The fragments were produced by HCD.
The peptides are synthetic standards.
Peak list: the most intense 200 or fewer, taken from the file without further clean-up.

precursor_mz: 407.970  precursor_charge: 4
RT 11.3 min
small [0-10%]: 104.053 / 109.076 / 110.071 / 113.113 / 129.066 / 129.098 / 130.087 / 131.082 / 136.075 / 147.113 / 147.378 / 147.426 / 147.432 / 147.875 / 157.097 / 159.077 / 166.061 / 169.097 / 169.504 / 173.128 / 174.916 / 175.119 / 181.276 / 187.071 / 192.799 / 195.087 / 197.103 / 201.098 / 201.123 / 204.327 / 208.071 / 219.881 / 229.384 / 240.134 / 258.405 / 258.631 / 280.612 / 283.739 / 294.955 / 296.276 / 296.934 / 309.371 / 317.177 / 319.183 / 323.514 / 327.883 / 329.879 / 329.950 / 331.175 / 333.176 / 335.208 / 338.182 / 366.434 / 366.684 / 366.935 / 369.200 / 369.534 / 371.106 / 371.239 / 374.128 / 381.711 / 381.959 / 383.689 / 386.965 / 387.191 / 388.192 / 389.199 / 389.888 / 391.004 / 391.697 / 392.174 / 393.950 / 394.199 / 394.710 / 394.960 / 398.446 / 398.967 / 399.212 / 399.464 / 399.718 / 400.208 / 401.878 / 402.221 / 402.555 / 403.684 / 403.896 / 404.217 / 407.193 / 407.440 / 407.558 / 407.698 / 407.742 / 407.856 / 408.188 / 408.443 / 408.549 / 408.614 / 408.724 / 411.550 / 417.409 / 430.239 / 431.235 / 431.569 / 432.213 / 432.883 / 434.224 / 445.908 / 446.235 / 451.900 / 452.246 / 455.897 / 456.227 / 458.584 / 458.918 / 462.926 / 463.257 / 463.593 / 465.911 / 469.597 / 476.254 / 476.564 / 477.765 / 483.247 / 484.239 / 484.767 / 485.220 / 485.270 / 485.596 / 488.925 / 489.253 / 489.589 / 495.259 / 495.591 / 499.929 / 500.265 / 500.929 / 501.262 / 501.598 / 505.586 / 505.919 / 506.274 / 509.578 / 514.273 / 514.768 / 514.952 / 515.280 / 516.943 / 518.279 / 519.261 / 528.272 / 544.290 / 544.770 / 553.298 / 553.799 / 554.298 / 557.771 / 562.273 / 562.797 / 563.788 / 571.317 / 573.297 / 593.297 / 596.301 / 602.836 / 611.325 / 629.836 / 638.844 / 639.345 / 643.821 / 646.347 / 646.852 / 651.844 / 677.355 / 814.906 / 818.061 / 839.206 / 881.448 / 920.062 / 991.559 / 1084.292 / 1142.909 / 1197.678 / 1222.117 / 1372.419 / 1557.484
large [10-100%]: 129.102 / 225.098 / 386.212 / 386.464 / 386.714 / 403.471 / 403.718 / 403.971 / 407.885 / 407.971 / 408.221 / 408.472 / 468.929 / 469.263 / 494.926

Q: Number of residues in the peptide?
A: 14 residues long.

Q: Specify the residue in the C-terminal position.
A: Lysine, symbol K.

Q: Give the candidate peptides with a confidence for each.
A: SHLSVHQRIHTGEK
Confidence: very strong, 99%

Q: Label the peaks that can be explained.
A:
147.113 y1
333.176 y3
434.224 y4
484.767 y8^2
323.514 y8^3
553.298 y9^2
369.200 y9^3
602.836 y10^2
402.221 y10^3
646.347 y11^2
431.235 y11^3
468.929 y12^3
386.212 y13^4
225.098 b2
338.182 b3
331.175 b6^2
677.355 b12^2
494.926 b13^3
129.102 y1-H2O
130.087 y1-NH3
476.254 y8-NH3^2
544.290 y9-H2O^2
506.274 b5-H2O
197.103 a2
403.471 precursor-H2O^4
403.718 precursor-NH3^4
407.971 precursor^4
131.082 internal TG-CO
159.077 internal TG
173.128 internal LS-CO
187.071 internal GE
201.123 internal LS
110.071 imm H
369.534 y9^3 isotope
386.464 y13^4 isotope
386.714 y13^4 2nd isotope
386.965 y13^4 3rd isotope
402.555 y10^3 isotope
403.971 precursor-NH3^4 isotope
408.221 precursor^4 isotope
408.472 precursor^4 2nd isotope
408.724 precursor^4 3rd isotope
431.569 y11^3 isotope
469.263 y12^3 isotope
469.597 y12^3 2nd isotope
485.270 y8^2 isotope
495.259 b13^3 isotope
495.591 b13^3 2nd isotope
553.799 y9^2 isotope
554.298 y9^2 2nd isotope
646.852 y11^2 isotope